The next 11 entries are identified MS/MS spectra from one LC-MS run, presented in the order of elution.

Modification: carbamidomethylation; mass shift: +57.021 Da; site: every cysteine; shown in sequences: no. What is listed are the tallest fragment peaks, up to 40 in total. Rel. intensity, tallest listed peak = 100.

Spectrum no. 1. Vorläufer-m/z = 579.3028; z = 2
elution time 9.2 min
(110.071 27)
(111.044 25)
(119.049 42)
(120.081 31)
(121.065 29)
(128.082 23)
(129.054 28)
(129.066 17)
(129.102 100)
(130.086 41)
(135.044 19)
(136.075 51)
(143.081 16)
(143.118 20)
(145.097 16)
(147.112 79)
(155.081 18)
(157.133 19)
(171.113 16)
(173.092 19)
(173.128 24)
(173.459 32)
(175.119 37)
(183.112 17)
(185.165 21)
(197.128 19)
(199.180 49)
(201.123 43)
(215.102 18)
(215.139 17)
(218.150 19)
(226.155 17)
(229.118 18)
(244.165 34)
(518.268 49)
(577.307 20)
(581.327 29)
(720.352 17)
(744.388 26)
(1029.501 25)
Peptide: KPGMPADNTVK, probability 0.90
Monoisotopic mass: 1156.5910 Da
Precursor error: +0.0 ppm
Intensity explained: 25%
Peaks accounted for:
129.102	y1-H2O
130.086	y1-NH3
147.112	y1
226.155	b2
744.388	y7
1029.501	y10

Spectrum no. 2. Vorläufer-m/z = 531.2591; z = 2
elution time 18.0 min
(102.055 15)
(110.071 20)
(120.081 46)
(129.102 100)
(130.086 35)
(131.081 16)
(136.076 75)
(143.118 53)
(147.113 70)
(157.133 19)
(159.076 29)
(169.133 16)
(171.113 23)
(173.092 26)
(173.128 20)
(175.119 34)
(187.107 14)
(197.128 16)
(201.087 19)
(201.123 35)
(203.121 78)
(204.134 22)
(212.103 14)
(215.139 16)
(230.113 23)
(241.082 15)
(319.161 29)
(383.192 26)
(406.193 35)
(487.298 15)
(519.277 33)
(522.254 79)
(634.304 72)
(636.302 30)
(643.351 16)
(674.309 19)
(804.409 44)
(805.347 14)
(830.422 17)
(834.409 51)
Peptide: QEGIDLSGDK, probability 0.99
Monoisotopic mass: 1060.5037 Da
Precursor error: -0.0 ppm
Intensity explained: 41%
Peaks accounted for:
102.055	Imm-E
129.102	y1-H2O
130.086	y1-NH3
147.113	y1
230.113	a2
241.082	b2-NH3
319.161	y3
406.193	y4
519.277	y5
522.254	precursor-H2O²⁺
634.304	y6
804.409	y8

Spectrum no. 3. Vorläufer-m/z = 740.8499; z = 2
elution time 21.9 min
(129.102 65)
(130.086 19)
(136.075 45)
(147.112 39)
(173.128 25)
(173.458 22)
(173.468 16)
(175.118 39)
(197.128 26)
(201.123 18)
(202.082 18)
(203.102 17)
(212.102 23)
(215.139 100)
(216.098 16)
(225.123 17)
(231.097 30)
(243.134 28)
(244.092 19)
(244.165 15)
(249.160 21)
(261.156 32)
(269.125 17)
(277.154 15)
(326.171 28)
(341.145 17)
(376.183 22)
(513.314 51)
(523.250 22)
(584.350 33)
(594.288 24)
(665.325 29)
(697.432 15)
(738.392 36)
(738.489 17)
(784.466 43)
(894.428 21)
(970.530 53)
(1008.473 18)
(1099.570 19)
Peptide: EITENTQAAFDNK, probability 0.99
Monoisotopic mass: 1479.6842 Da
Precursor error: +0.7 ppm
Intensity explained: 41%
Peaks accounted for:
129.102	y1-H2O
130.086	y1-NH3
147.112	y1
215.139	a2
225.123	b2-H2O
243.134	b2
261.156	y2
326.171	b3-H2O
376.183	y3
523.250	y4
594.288	y5
665.325	y6
894.428	y8
1008.473	y9

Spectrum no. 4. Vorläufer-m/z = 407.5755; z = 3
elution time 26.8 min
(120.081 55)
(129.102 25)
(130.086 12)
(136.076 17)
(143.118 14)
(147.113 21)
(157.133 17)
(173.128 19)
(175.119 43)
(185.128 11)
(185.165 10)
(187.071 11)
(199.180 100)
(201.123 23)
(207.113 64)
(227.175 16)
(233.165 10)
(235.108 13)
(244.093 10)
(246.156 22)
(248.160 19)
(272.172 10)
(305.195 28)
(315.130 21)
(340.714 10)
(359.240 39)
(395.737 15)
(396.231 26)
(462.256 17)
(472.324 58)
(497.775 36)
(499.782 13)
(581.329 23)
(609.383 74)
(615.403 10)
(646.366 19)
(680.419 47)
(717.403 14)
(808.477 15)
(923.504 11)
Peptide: IIADQAHLLAR, probability 0.99
Monoisotopic mass: 1219.7037 Da
Precursor error: +0.8 ppm
Intensity explained: 60%
Peaks accounted for:
157.133	IA-CO internal
175.119	y1
185.128	IA internal
187.071	AD internal
199.180	a2
227.175	b2
244.093	DQ internal
246.156	y2
305.195	y5²⁺
315.130	ADQ internal
340.714	y6²⁺
359.240	y3
396.231	y7-NH3²⁺
462.256	y8²⁺
472.324	y4
497.775	y9²⁺
609.383	y5
680.419	y6
808.477	y7
923.504	y8

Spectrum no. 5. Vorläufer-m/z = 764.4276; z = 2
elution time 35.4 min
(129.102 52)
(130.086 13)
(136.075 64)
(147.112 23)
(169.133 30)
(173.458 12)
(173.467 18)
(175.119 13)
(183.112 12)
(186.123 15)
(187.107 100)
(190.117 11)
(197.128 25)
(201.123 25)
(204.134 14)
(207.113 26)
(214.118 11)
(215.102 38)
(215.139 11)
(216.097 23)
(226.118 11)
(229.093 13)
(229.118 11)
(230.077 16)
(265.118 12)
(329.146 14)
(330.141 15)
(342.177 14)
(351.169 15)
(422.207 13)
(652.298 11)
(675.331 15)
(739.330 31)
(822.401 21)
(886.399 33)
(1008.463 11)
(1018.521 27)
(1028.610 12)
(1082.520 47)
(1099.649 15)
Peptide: TNNVAAAAQVGTVIAK, probability 0.90
Monoisotopic mass: 1526.8417 Da
Precursor error: -0.7 ppm
Intensity explained: 20%
Peaks accounted for:
129.102	y1-H2O
130.086	y1-NH3
147.112	y1
201.123	y2-NH3
216.097	b2
330.141	b3
1028.610	y11
1099.649	y12

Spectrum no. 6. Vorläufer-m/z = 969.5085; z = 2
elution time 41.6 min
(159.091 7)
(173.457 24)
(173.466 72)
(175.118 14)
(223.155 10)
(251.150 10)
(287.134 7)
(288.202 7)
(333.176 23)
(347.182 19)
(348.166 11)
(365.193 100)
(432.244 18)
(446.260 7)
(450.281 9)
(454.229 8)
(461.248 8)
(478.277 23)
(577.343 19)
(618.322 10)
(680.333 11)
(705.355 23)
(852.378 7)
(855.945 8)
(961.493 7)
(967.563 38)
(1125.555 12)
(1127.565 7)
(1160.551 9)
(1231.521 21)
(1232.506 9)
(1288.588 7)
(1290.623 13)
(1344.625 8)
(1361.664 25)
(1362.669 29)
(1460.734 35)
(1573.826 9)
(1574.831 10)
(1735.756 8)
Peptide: LNHIVANEQTISWVGEK, probability 0.99
Monoisotopic mass: 1937.0007 Da
Precursor error: +0.9 ppm
Intensity explained: 60%
Peaks accounted for:
159.091	Imm-W
223.155	HI-CO internal
251.150	HI internal
333.176	y3
347.182	b3-H2O
348.166	b3-NH3
365.193	b3
432.244	y4
450.281	a4
461.248	b4-NH3
478.277	b4
577.343	b5
618.322	y5
705.355	y6
855.945	y15²⁺
1290.623	y11
1361.664	y12
1362.669	y12 13C
1460.734	y13
1573.826	y14
1574.831	y14 13C

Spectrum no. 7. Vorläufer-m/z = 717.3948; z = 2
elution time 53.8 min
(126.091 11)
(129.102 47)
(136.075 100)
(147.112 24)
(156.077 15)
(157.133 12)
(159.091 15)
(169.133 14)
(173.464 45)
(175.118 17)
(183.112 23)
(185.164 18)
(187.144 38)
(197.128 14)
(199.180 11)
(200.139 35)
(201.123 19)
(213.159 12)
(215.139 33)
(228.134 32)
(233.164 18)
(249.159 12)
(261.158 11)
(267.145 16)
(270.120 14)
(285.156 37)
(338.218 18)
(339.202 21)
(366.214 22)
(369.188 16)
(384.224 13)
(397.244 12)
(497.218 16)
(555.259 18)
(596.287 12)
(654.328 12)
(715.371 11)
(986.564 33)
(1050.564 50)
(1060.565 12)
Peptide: QVGVPSIVVFM(ox)NK, probability 0.99
Monoisotopic mass: 1432.7748 Da
Precursor error: +0.2 ppm
Intensity explained: 40%
Peaks accounted for:
129.102	y1-H2O
147.112	y1
200.139	a2
228.134	b2
261.158	y2
267.145	b3-H2O
285.156	b3
366.214	b4-H2O
384.224	b4
397.244	VPSI internal
555.259	y4
654.328	y5
986.564	y9-CH4SO
1050.564	y9

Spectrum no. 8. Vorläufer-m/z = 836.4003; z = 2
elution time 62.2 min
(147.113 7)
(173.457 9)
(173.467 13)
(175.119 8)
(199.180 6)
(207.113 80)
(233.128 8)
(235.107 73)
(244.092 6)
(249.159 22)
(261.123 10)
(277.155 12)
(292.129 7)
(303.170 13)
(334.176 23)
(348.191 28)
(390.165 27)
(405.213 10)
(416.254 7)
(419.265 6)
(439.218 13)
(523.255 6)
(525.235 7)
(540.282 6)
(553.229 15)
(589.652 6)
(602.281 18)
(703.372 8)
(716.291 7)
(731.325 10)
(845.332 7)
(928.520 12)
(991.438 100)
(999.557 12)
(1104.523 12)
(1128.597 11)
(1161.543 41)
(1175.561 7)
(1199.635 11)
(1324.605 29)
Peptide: AYIYGLPYEYYEK, probability 0.99
Monoisotopic mass: 1670.7868 Da
Precursor error: -0.5 ppm
Intensity explained: 76%
Peaks accounted for:
147.113	y1
207.113	a2
233.128	PY-CO internal
235.107	b2
249.159	YI-CO internal
261.123	PY internal
277.155	YI internal
334.176	IYG internal
348.191	b3
390.165	PYE internal
439.218	y3
553.229	PYEY internal
602.281	y4
716.291	PYEYY internal
731.325	y5
845.332	PYEYYE internal
991.438	y7
1104.523	y8
1161.543	y9
1324.605	y10

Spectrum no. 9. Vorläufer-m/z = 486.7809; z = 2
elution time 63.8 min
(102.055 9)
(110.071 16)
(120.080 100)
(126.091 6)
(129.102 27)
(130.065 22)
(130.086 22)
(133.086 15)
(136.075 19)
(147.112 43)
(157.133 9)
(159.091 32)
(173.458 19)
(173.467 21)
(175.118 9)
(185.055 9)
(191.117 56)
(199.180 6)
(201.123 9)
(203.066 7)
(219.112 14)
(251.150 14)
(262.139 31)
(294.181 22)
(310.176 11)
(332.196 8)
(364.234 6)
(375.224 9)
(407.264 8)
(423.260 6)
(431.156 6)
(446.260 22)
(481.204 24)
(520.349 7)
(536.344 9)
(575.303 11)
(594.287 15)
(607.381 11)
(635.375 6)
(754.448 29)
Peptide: AFFALLYK, probability 0.99
Monoisotopic mass: 971.5480 Da
Precursor error: -0.8 ppm
Intensity explained: 49%
Peaks accounted for:
120.080	Imm-F
129.102	y1-H2O
130.086	y1-NH3
136.075	Imm-Y
147.112	y1
191.117	a2
219.112	b2
310.176	y2
332.196	FAL internal
423.260	y3
536.344	y4
607.381	y5
754.448	y6

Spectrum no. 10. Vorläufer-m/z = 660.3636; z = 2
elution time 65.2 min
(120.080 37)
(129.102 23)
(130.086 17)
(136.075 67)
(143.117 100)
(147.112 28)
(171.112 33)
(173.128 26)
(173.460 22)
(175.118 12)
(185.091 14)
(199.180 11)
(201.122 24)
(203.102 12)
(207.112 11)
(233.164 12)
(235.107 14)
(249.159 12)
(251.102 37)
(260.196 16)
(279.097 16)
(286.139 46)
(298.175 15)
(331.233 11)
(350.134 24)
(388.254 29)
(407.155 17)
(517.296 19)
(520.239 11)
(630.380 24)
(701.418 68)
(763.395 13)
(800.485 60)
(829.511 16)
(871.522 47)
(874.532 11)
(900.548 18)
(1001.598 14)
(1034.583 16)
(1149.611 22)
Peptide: GIDYAVALEGALK, probability 0.99
Monoisotopic mass: 1318.7133 Da
Precursor error: -0.5 ppm
Intensity explained: 72%
Peaks accounted for:
129.102	y1-H2O
130.086	y1-NH3
136.075	Imm-Y
143.117	a2
147.112	y1
171.112	b2
207.112	YA-CO internal
235.107	YA internal
251.102	DY-CO internal
260.196	y2
279.097	DY internal
286.139	b3
331.233	y3
350.134	DYA internal
388.254	y4
517.296	y5
520.239	b5
630.380	y6
701.418	y7
800.485	y8
871.522	y9
1034.583	y10
1149.611	y11

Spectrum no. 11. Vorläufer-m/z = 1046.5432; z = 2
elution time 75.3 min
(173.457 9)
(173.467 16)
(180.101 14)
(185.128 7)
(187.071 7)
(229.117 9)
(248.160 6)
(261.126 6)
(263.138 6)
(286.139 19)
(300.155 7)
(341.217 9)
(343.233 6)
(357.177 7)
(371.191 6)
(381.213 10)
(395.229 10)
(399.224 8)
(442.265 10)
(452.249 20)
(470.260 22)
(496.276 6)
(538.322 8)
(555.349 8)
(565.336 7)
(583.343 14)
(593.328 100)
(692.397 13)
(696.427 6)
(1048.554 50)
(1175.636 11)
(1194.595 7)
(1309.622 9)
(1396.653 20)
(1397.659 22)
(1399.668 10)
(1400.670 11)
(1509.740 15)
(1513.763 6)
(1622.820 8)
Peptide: EGVLALLSDSTNAEVPTFTK, probability 0.99
Monoisotopic mass: 2091.0736 Da
Precursor error: -0.8 ppm
Intensity explained: 70%
Peaks accounted for:
185.128	LA internal
187.071	b2
229.117	EV internal
248.160	y2
286.139	b3
300.155	AEV internal
341.217	GVLA internal
381.213	b4-H2O
395.229	y3
399.224	b4
442.265	a5
452.249	b5-H2O
470.260	b5
496.276	y4
555.349	a6
565.336	b6-H2O
583.343	b6
593.328	y5
692.397	y6
696.427	b7
1194.595	y11
1309.622	y12
1396.653	y13
1397.659	y13 13C
1509.740	y14
1622.820	y15

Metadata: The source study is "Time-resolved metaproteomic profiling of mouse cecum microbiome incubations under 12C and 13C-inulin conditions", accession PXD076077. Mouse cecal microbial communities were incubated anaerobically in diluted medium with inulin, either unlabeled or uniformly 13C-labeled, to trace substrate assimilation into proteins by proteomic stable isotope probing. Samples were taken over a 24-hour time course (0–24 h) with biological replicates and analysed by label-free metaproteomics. Proteins were proteolysed with trypsin. Instrument used: Orbitrap Fusion. Fragmentation used: HCD.